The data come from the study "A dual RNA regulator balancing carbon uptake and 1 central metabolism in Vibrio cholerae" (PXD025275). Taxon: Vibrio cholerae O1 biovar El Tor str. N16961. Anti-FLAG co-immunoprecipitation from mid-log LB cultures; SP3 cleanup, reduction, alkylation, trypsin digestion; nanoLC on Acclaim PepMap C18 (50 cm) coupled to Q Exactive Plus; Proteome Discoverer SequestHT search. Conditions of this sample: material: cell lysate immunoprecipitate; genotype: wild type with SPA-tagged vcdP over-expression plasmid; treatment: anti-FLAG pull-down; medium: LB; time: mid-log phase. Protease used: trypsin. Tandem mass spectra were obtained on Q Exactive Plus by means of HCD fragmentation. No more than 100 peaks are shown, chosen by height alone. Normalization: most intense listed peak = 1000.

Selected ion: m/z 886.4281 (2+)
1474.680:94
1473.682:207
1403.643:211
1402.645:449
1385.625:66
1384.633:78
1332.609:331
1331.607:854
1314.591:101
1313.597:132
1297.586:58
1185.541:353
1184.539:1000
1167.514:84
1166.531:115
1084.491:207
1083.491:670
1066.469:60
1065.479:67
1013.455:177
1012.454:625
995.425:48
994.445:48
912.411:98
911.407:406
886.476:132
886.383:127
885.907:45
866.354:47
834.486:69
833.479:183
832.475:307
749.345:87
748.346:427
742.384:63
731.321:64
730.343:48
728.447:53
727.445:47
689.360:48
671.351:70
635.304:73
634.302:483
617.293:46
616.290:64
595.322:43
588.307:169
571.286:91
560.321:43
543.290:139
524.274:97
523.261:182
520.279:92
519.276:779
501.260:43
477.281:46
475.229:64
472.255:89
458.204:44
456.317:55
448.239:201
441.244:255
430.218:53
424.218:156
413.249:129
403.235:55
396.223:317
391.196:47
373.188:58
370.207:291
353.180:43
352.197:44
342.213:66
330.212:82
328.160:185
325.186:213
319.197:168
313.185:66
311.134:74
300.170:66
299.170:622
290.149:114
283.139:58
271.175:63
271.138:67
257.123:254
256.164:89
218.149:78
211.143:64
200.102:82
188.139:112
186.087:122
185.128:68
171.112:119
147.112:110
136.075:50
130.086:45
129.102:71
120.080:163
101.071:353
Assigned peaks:
y_1 +K 147.11
y_2 +A 218.15
y_3 +T 319.20
y_4 +E 448.24
y_5 +A 519.28
y_6 +N[+0.9840] 634.30
y_7 +N 748.35
y_8 +Y 911.41
y_9 +T 1012.45
y_10 +A 1083.49
y_11 +T 1184.54
y_12 +F 1331.61
y_13 +A 1402.65
y_14 +A 1473.68
b_2 +LG 171.11
b_3 +Q 299.17
b_4 +A 370.21
b_5 +A 441.24
b_6 +F 588.31
b_7 +T 689.36
y_1-H2O 129.10
y_1-NH3 130.09
y_5-H2O 501.26
y_6-H2O 616.29
y_7-NH3 731.32
y_9-H2O 994.45
y_9-NH3 995.43
y_10-H2O 1065.48
y_10-NH3 1066.47
y_11-H2O 1166.53
y_11-NH3 1167.51
y_12-H2O 1313.60
y_13-H2O 1384.63
b_4-H2O 352.20
b_4-NH3 353.18
b_5-NH3 424.22
b_6-NH3 571.29
b_7-H2O 671.35
b_8-H2O 742.38
a_3 271.18
a_4 342.21
a_5 413.25
a_6 560.32
int(GQ) 186.09
int(QA) 200.10
int(GQA) 257.12
int(QAA) 271.14
int(AAF) 290.15
int(GQAA) 328.16
int(AAFT) 391.20
immonium Q 101.07
immonium F 120.08
immonium Y 136.08
y_5 isotope 520.28
y_6-H2O isotope 617.29
y_6 isotope 635.30
y_7 isotope 749.35
y_8 isotope 912.41
y_9 isotope 1013.46
y_10 isotope 1084.49
y_11 isotope 1185.54
y_12-H2O isotope 1314.59
y_12 isotope 1332.61
y_13-H2O isotope 1385.63
y_13 isotope 1403.64
y_14 isotope 1474.68
Proposed peptides:
#1 LGQAAFTATYNN[+0.9840]AETAK 98%
PTMs: deamidation on N12; Chemical formula: C77H118N20O28; Monoisotopic mass: 1770.8424 Da; Matched intensity: 80%; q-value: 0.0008; Source protein: Outer membrane protein U (ompU, P0C6Q6); Position in protein: 273-289; Protein's organism: Vibrio cholerae; Neutral mass: 1770.842 Da; Stretches of unproven order: L1-G2